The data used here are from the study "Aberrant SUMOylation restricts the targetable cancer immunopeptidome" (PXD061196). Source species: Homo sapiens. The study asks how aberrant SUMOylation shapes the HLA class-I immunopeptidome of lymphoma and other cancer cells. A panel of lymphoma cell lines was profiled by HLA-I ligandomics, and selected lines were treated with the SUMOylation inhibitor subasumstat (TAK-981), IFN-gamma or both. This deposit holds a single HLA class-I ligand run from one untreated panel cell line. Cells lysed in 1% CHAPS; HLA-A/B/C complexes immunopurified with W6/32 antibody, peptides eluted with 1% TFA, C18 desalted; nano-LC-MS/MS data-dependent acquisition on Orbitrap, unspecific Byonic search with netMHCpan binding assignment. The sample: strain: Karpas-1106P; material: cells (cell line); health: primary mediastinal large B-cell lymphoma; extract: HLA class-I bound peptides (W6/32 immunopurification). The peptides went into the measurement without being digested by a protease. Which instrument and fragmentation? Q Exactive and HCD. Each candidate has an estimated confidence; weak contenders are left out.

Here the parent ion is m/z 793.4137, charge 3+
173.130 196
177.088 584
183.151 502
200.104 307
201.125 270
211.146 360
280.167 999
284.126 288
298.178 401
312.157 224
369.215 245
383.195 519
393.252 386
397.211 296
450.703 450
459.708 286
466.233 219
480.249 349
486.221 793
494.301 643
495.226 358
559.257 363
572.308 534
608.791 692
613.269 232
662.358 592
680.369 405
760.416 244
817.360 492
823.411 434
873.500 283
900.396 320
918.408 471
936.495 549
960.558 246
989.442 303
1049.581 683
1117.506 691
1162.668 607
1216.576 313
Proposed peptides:
  PPM[+15.9949]EAAGFTAQVIILNHPGQISA - 0.99
Mods: oxidation on M3; Elemental formula: C106H168N28O32S; Theoretical neutral mass: 2377.2100 Da; Precursor mass error: +3.9 ppm; Intensity explained: 38%; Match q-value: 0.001; Neutral mass: 2377.219 Da; Residues the ladder does not order: P1-A6, G7-F8, N16-H17, P18-I21, S22-A23
Assigned peaks:
  177.088 y2
  200.104 AAG internal
  572.308 y6
  613.269 b6
  817.360 b8
  823.411 y8
  900.396 b9-18
  918.408 b9
  936.495 y9
  989.442 b10
  1049.581 y10
  1117.506 b11
  1162.668 y11
  1216.576 b12